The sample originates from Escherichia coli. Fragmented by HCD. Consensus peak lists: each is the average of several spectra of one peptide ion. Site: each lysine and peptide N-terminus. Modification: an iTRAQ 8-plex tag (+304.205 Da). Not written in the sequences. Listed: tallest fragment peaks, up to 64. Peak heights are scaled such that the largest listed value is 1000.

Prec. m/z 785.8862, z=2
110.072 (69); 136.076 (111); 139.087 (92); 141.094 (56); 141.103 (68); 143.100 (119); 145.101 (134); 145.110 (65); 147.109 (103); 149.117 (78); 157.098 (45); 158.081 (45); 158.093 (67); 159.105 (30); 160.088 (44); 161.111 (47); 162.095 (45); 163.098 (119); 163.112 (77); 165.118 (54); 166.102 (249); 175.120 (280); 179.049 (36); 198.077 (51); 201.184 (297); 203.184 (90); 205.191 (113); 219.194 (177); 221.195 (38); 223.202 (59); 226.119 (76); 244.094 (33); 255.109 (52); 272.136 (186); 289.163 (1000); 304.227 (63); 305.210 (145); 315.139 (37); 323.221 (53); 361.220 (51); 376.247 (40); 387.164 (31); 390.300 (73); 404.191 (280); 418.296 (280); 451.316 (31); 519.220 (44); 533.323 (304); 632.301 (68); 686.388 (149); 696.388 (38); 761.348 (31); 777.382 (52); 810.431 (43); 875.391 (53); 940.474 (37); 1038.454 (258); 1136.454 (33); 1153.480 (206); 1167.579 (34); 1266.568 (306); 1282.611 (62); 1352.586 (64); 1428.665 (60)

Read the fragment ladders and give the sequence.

The precursor sits at m/z 785.8862 with charge 2+, so the neutral mass is 1569.758 Da.

With water plus a proton (19.018) as the starting point, the y ladder from the C-terminus reads:
y1 175.120: +156.102 = R
y2 289.163: +114.043 = N
y3 404.191: +115.028 = D
y4 519.220: +115.029 = D
y5 632.301: +113.081 = L/I
y6 761.348: +129.047 = E
y7 875.391: +114.043 = N
y8 1038.454: +163.063 = Y
y9 1153.480: +115.026 = D
From the last y ion up to MH+: 417.29 = L/I with the terminal +304.21

Series: b; read from: N-terminus; start: a proton (1.007):
b1 418.296: +417.289 = L/I with the terminal +304.21
b2 533.323: +115.027 = D
b3 696.388: +163.065 = Y
b4 810.431: +114.043 = N
b 1167.579: +357.148 = an unresolved gap
b 1282.611: +115.032 = D
What is left from the last b ion to MH+ less water: 270.14 = tentatively N + R, order unknown

The matching sequence is IDYNEIDDNR, which has a calculated mass of 1569.758 Da. The mass differences alone cannot distinguish L from I.

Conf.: secure
Assignments:
136.076  Y immonium
158.093  y1-NH3+
175.120  y1+
244.094  NE internal
272.136  y2-NH3+
289.163  y2+
305.210  whole tag
387.164  y3-NH3+
390.300  a1+
404.191  y3+
418.296  b1+
519.220  y4+
533.323  b2+
632.301  y5+
696.388  b3+
761.348  y6+
777.382  precursor-NH3++
810.431  b4+
875.391  y7+
1038.454  y8+
1136.454  y9-NH3+
1153.480  y9+
1167.579  b7+
1282.611  b8+